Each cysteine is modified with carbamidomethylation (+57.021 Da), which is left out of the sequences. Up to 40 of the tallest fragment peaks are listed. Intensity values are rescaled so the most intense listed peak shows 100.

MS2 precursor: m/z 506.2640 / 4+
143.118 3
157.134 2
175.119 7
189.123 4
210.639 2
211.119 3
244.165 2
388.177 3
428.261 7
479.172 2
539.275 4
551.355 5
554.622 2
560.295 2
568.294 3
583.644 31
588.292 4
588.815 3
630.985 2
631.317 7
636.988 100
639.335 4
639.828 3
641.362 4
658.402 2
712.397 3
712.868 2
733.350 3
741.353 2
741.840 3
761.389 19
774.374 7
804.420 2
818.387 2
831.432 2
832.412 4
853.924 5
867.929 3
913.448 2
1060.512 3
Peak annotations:
175.119	y1 +R
428.261	y4 +PGV
588.292	y5 +C
774.374	y6 +W
539.275	y8^2 +FR
588.815	y9^2 +V
639.335	y10^2 +T
712.868	y11^2 +F
761.389	y12^2 +P
583.644	y14^3 +AR
636.988	y15^3 +C
913.448	y7-NH3
1060.512	y8-NH3
388.177	int(CAR)
Proposed peptides:
1. ICARPFTVFRWCPGVR, 99%
Calculated monoisotopic mass: 2021.0240 Da | Explained intensity: 72% | Stretches of unproven order: A3-R4, F9-R10, P13-V15

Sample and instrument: Sample source (organism): Homo sapiens. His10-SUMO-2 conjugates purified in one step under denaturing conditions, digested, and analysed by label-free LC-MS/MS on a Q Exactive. Sample conditions: strain: U2OS; treatment: untreated; time: 0 h; extract: His10-SUMO-2 conjugate purification (denaturing). The digesting enzyme was trypsin. MS/MS fragmentation: HCD.